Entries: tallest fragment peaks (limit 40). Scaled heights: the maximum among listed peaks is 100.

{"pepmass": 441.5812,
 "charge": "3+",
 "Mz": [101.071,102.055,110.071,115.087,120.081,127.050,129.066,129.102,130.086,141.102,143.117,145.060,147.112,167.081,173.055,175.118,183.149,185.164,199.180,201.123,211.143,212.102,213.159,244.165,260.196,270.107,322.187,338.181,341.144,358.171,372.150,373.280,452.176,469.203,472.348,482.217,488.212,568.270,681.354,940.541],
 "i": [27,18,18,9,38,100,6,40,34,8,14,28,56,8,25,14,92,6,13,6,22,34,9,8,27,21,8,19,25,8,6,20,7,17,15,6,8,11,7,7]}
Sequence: GDPIPNEQVLIK (near certain, 99%)
Mods: none; Molecular formula: C59H99N15O19; Calculated monoisotopic mass: 1321.7242 Da; Mass error: -1.8 ppm; Neutral mass: 1321.722 Da; Residues the ladder does not order: G1-D2, P5-Q8
Peak assignments: 147.112 (y1), 260.196 (y2), 373.280 (y3), 472.348 (y4), 940.541 (y8), 173.055 (b2), 270.107 (b3), 129.102 (y1-H2O), 130.086 (y1-NH3), 145.060 (a2), 341.144 (internal PNE), 372.150 (internal NEQ), 469.203 (internal PNEQ), 568.270 (internal PNEQV), 681.354 (internal PNEQVL), 101.071 (immonium Q), 102.055 (immonium E)

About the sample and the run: The origin of the sample is Rattus norvegicus. The study defines the protein composition of scent marks deposited by female rats and compares it with voided urine and clitoral gland extracts to identify the tissue origin of scent proteins. Samples come from Brown Norway and Wistar Han laboratory females and from wild-caught females, and were analysed by label-free quantitative proteomics. Recorded for this sample: method: nanoLC-MS/MS, data-dependent acquisition, label-free. Proteins were subjected to digestion with trypsin.